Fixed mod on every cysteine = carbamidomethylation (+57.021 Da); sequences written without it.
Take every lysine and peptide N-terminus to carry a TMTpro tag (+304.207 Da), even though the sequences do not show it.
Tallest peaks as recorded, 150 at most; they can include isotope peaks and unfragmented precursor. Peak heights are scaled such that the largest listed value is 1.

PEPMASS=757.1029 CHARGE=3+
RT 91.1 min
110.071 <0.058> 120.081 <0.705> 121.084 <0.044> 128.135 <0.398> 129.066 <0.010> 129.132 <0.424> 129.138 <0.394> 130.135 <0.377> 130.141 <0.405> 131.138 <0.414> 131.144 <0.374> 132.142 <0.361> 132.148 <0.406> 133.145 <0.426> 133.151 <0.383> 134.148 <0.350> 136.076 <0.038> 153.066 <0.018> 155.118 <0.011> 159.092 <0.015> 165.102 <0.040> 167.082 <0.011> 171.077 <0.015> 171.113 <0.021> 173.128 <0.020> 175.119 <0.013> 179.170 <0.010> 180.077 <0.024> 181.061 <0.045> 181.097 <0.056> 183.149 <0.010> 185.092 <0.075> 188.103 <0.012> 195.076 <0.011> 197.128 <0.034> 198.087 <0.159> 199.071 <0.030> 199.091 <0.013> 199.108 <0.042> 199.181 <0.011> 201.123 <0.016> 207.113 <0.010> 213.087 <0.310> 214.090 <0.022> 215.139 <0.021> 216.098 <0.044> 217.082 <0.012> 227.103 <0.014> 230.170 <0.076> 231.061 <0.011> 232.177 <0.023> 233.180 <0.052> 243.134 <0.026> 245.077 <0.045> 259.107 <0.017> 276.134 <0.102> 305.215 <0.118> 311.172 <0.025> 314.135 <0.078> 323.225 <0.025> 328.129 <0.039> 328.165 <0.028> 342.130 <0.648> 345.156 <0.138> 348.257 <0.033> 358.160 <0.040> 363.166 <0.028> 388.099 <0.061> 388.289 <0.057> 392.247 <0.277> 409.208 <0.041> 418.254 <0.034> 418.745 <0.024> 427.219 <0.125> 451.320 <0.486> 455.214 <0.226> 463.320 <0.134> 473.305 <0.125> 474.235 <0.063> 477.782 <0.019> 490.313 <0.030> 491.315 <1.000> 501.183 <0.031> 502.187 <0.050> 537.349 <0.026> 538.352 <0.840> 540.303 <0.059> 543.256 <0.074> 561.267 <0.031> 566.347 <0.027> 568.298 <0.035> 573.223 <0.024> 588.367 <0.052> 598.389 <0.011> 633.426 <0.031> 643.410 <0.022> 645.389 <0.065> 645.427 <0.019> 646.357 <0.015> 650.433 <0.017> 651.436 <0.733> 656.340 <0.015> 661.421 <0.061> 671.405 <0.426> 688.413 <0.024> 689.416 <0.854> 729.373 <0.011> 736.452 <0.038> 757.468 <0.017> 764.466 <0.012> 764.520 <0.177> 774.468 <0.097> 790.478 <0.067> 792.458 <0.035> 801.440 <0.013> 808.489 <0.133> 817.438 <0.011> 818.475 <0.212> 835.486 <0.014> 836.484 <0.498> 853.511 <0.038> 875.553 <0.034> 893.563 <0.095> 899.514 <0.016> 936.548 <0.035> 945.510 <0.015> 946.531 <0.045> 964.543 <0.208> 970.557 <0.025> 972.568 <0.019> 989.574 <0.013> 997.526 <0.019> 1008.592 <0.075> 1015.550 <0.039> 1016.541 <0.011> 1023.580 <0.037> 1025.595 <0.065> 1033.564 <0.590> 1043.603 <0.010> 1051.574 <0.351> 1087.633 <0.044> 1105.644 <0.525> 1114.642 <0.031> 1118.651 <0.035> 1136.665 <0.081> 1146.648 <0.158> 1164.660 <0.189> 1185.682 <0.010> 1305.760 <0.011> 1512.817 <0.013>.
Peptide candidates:
  SVPTFQSLPDEILSK (high)
Modifications: only the fixed ones | Molecular formula: C91[13C]14H171N19[15N]4O31 | Backbone bonds with an ion: 14 of 14 | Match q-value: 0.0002
Ions assigned: 451.320 = y1, 538.352 = y2, 651.436 = y3, 764.520 = y4, 893.563 = y5, 1008.592 = y6, 1105.644 = y7, 1305.760 = y9, 392.247 = b1, 491.315 = b2, 588.367 = b3, 689.416 = b4, 836.484 = b5, 964.543 = b6, 1051.574 = b7, 1164.660 = b8, 633.426 = y3-H2O, 875.553 = y5-H2O, 1087.633 = y7-H2O, 473.305 = b2-H2O, 671.405 = b4-H2O, 818.475 = b5-H2O, 946.531 = b6-H2O, 1033.564 = b7-H2O, 1146.648 = b8-H2O, 463.320 = a2, 661.421 = a4, 808.489 = a5, 936.548 = a6, 1023.580 = a7, 1136.665 = a8, 171.113 = internal-PT-CO, 173.128 = internal-SL-CO, 181.097 = internal-PT-H2O, 185.092 = internal-PD-CO, 188.103 = internal-QS-CO, 197.128 = internal-VP, 198.087 = internal-QS-H2O, 199.108 = internal-PT, 201.123 = internal-SL, 213.087 = internal-PD, 215.139 = internal-EI-CO, 216.098 = internal-QS, 217.082 = internal-DE-CO, 243.134 = internal-EI, 245.077 = internal-DE, 276.134 = internal-FQ, 342.130 = internal-PDE, 345.156 = internal-FQS-H2O, 358.160 = internal-DEI, 363.166 = internal-FQS, 455.214 = internal-LPDE, 474.235 = internal-PTFQ, 561.267 = internal-PTFQS, 568.298 = internal-PDEIL, 120.081 = imm. F, 305.215 = whole tag, 128.135 = reporter, 129.132 = reporter, 129.138 = reporter, 130.135 = reporter, 130.141 = reporter, 131.138 = reporter, 131.144 = reporter, 132.142 = reporter, 132.148 = reporter, 133.145 = reporter, 133.151 = reporter, 134.148 = reporter, 121.084 = imm. F 13C, 199.091 = internal-QS-H2O 13C, 214.090 = internal-PD 13C

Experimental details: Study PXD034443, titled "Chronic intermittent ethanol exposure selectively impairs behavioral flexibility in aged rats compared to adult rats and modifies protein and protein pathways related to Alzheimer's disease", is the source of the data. Derived from Rattus norvegicus. Conditions of this sample: material: hippocampus; time: aged (70 weeks old at start); tmt mix: ethanol gavage and water gavage rats; fraction: 7. The protease here was trypsin. MS instrument: Q Exactive HF.